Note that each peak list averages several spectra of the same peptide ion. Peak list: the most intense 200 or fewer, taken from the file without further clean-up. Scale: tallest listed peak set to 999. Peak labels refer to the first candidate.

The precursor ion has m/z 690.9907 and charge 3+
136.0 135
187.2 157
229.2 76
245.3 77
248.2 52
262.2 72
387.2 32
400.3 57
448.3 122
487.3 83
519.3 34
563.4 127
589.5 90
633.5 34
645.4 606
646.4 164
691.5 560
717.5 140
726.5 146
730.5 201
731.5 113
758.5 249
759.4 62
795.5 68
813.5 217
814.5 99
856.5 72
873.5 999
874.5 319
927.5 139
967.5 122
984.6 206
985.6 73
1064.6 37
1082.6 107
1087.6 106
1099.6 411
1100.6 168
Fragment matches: 248.2 = y2; 448.3 = y4; 563.4 = y5; 726.5 = y6; 813.5 = y7; 927.5 = y8; 984.6 = y9; 1099.6 = y10; 400.3 = b4; 487.3 = b5; 645.4 = b7; 758.5 = b8; 873.5 = b9; 1087.6 = b11; 795.5 = y7-18; 967.5 = y9-17; 1082.6 = y10-17; 856.5 = b9-17; 730.5 = a8; 646.4 = b7 iso1; 759.4 = b8 iso1; 814.5 = y7 iso1; 874.5 = b9 iso1; 985.6 = y9 iso1; 1100.6 = y10 iso1
Top candidate: RGGESTGIDVN(deam)GNSYDLSTK (confidence 95%)
Molecular formula: C84H135N25O36
Monoisotopic mass: 2069.9502 Da
Explained intensity: 76%

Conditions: The sample derives from Zea mays. For these spectra the fragmentation method was HCD. Expect fragment mass errors of up to 0.5 m/z.